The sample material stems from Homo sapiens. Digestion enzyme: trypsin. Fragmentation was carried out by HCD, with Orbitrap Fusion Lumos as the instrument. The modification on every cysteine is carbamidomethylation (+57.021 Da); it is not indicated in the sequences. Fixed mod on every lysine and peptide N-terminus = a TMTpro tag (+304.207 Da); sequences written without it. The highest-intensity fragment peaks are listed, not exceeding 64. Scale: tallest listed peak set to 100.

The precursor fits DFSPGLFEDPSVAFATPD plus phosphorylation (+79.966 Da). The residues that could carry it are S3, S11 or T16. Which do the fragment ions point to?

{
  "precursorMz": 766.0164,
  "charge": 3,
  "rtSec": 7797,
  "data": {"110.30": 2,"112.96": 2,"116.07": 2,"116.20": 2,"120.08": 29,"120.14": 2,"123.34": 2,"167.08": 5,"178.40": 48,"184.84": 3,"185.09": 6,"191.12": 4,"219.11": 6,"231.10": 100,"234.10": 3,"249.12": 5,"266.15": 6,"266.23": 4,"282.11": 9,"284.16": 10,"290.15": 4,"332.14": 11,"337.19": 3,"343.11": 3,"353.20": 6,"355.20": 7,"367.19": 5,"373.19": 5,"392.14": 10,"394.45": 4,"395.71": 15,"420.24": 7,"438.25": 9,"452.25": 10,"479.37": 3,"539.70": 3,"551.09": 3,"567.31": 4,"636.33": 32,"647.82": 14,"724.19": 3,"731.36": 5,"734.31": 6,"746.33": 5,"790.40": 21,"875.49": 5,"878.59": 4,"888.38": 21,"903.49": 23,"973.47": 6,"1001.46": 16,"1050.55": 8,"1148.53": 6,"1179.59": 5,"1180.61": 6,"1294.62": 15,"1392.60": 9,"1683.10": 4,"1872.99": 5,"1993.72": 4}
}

Fits S3, not S11: b5 at 888.38, b7 at 1148.53 and b9 at 1392.60. There is a fit between y3 at 332.14, b5 at 888.38 and b9 at 1392.60 and S3, and none between y3 at 332.14, b5 at 888.38 and b9 at 1392.60 and T16. The modification sits at S3, so the peptide is DFS[+79.9663]PGLFEDPSVAFATPD.

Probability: 99%
What each peak is:
231.10: y2
332.14: y3
420.24: b1
567.31: b2
734.31: b3
888.38: b5
1001.46: b6
1148.53: b7
1392.60: b9
636.33: b3-H3PO4
790.40: b5-H3PO4
903.49: b6-H3PO4
1050.55: b7-H3PO4
1179.59: b8-H3PO4
1294.62: b9-H3PO4
973.47: a6
167.08: internal PS-H2O
185.09: internal PS
191.12: internal AF-CO
219.11: internal AF
266.15: internal PSV-H2O
284.16: internal PSV
290.15: internal AFA
355.20: internal PSVA
392.14: internal FED
120.08: F immonium